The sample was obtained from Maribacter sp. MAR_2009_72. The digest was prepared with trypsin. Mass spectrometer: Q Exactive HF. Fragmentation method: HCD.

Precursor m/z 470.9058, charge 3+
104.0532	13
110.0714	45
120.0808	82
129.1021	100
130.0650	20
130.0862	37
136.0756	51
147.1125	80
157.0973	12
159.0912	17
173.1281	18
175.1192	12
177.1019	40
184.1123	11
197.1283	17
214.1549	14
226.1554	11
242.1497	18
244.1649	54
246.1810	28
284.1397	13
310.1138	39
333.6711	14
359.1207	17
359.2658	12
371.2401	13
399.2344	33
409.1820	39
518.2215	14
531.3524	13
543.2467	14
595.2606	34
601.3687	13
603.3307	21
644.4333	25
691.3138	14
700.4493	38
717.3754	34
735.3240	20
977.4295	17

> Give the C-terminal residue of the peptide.
The residue is lysine (K).

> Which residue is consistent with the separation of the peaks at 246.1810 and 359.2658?
The residue matching the gap of 113.0848 is leucine or isoleucine (L/I), residue mass 113.0841.

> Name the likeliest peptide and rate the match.
DGHVWVNDEIVK
Confidence: 99%

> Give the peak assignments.
imm H 110.07, y1-H2O 129.10, y1-NH3 130.09, y1 147.11, imm W 159.09, y2 246.18, b3 310.11, internal NDE 359.12, y3 359.27, b4 409.18, b5 595.26, y5 603.33, y6 717.38

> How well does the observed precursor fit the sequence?
theoretical_mz=470.9053; error=+1.2 ppm.

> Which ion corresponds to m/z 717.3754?
At m/z 717.3754 the ion is y6, which denotes the last 6 residues (NDEIVK), charge 1+.

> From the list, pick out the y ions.
y1, y2, y3, y5 and y6.

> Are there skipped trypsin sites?
Missed sites: 0.